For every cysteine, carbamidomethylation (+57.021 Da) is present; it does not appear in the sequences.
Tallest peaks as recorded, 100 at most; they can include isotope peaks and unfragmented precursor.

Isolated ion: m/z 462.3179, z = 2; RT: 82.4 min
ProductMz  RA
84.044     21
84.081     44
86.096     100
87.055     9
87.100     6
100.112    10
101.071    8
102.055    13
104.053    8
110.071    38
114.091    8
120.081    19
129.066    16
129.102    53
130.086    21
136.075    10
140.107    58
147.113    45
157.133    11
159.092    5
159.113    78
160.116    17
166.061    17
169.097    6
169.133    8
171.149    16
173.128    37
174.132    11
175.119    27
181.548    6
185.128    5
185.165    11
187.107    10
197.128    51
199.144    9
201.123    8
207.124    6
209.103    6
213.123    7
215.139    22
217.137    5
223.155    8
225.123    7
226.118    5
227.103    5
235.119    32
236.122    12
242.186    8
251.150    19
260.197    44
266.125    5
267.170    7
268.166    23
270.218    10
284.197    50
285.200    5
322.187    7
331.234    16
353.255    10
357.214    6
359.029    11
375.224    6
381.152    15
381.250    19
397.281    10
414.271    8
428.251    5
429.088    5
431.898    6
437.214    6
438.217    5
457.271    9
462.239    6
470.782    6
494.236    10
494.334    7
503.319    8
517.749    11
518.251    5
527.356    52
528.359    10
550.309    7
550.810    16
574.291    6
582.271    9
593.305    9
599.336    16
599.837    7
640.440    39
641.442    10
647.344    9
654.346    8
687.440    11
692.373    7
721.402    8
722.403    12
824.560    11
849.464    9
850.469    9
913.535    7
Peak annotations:
147.113,y1 +K
260.197,y2 +I
331.234,y3 +A
527.356,y5 +PV
640.440,y6 +I
824.560,y7 +K(prop)
284.197,b2 +VK(prop)
397.281,b3 +I
494.334,b4 +P
129.102,y1-18
130.086,y1-17
242.186,y2-18
267.170,b2-17
268.166,int. PVA
381.250,int. IPVA
84.081,imm K-17
86.096,imm L/I
87.100,imm L/I M+1
285.200,b2 M+1
528.359,y5 M+1
641.442,y6 M+1
Sequence: VK(prop)IPVAIK - 0.90
Modified residues: propionylation on K2; Calculated monoisotopic mass: 922.6215 Da; Matched intensity: 37%; Measured neutral mass: 922.621 Da; Residues whose order the peaks leave open: none

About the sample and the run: The study's record names Escherichia coli and Homo sapiens. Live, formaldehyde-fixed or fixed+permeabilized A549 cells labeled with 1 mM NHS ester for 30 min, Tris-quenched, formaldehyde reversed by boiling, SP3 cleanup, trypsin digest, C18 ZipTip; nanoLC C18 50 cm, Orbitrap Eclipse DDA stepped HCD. The sample: strain: A549; material: cells; treatment: 4% formaldehyde fixation; dose: 1 mM labeling reagent; time: 30 min labeling; medium: Ham's F-12K with 10% FBS. Digested with trypsin. Instrument used: Orbitrap Eclipse. Fragmentation used: HCD.